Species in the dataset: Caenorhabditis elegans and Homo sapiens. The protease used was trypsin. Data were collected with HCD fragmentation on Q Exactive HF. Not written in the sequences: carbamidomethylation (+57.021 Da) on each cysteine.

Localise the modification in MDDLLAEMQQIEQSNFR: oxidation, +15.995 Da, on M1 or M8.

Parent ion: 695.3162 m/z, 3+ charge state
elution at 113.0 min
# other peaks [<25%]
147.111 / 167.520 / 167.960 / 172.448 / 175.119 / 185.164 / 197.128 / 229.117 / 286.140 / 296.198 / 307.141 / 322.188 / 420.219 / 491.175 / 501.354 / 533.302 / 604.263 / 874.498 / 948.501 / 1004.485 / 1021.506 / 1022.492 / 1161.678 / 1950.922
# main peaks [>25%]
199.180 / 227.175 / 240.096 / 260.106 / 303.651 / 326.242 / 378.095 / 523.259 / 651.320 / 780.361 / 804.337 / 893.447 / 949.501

Fits M1, not M8: b3 at 378.095, b4 at 491.175 and b7 at 804.337. The peptide is M[Oxidation]DDLLAEMQQIEQSNFR, with the modification on M1.

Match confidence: almost certain, 99%
Ions assigned: y1 at 175.12 | y2 at 322.19 | b3 at 378.10 | b4 at 491.18 | y4 at 523.26 | b5 at 604.26 | y5 at 651.32 | y6 at 780.36 | b7 at 804.34 | y7 at 893.45 | y8-NH3 at 1004.49 | y8 at 1021.51